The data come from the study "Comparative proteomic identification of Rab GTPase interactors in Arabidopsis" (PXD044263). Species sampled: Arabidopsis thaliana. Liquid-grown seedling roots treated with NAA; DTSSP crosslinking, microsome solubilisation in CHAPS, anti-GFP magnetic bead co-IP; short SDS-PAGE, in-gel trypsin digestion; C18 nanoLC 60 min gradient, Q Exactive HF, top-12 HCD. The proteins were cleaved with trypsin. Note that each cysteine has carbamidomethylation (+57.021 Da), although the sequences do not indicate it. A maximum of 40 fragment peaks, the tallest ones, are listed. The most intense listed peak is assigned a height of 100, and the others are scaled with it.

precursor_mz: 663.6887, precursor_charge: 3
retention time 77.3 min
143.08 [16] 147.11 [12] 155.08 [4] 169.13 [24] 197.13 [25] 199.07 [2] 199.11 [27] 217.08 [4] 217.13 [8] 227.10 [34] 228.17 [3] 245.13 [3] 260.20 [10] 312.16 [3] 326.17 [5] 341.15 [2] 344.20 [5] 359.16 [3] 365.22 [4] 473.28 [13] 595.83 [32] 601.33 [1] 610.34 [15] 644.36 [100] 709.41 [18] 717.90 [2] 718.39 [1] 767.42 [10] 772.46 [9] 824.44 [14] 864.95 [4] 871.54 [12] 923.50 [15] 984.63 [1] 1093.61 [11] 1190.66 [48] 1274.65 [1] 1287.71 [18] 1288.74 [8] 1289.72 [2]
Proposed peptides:
* AATDPVFPPGIVDVHGIQR: very strong
Modifications: none
Monoisotopic mass: 1988.0480 Da
Bonds covered: 11 of 18
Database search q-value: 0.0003
Labelled peaks:
143.08 → b2
155.08 → int. PG
169.13 → int. PV-CO
197.13 → int. PV
199.07 → int. TD-H2O
217.08 → int. TD
217.13 → int. FP-CO
245.13 → int. FP
312.16 → int. DPV
341.15 → b4-H2O
344.20 → int. PVF
359.16 → b4
365.22 → int. PPGI
473.28 → y4
595.83 → y11^2
610.34 → y5
644.36 → y12^2
709.41 → y6
717.90 → y13^2
824.44 → y7
864.95 → y16-NH3^2
923.50 → y8
1093.61 → y10
1190.66 → y11
1287.71 → y12